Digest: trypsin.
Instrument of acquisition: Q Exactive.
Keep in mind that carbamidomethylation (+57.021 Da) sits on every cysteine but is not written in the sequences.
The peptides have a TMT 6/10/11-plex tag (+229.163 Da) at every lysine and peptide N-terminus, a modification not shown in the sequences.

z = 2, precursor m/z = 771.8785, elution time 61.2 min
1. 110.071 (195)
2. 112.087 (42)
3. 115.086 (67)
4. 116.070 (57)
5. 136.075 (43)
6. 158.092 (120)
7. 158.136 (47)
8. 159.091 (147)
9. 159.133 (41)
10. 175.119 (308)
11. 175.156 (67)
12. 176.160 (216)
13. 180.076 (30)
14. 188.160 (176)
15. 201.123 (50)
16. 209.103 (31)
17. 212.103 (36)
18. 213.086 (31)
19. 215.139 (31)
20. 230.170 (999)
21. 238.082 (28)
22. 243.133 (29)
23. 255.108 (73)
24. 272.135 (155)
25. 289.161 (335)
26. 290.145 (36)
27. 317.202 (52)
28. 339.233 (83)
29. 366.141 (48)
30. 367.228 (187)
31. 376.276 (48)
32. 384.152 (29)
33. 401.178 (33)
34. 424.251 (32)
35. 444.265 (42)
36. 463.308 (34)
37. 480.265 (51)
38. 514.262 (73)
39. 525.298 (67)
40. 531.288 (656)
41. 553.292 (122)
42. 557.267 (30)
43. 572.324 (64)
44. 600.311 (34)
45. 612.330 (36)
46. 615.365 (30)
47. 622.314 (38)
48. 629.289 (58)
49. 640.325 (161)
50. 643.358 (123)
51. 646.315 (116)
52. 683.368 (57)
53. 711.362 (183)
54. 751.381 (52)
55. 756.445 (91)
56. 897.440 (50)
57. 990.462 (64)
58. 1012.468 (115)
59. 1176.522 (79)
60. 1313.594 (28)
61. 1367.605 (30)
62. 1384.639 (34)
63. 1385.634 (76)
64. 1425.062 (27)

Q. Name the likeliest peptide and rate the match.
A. HGESAWN[Deamidated]LENR
Probability correct: 99%

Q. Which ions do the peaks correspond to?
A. 175.119 -> y1, 289.161 -> y2, 531.288 -> y4, 646.315 -> y5, 990.462 -> y8, 1176.522 -> y10, 367.228 -> b1, 424.251 -> b2, 553.292 -> b3, 640.325 -> b4, 711.362 -> b5, 897.440 -> b6, 1012.468 -> b7, 158.092 -> y1-NH3, 272.135 -> y2-NH3, 401.178 -> y3-NH3, 514.262 -> y4-NH3, 629.289 -> y5-NH3, 622.314 -> b4-H2O, 339.233 -> a1, 525.298 -> a3, 612.330 -> a4, 683.368 -> a5, 215.139 -> int(LE-CO), 243.133 -> int(LE), 110.071 -> Imm-H, 112.087 -> Imm-R-NH3, 159.091 -> Imm-W, 230.170 -> whole tag

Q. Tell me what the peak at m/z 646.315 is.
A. The ion y5 gives the peak at m/z 646.315; it corresponds to the last 5 residues (NLENR), charge 1+.

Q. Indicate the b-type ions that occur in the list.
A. b1, b2, b3, b4, b5, b6 and b7.

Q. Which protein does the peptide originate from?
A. Phosphoglycerate mutase 1 (PGAM1, P18669), residues 11 to 21.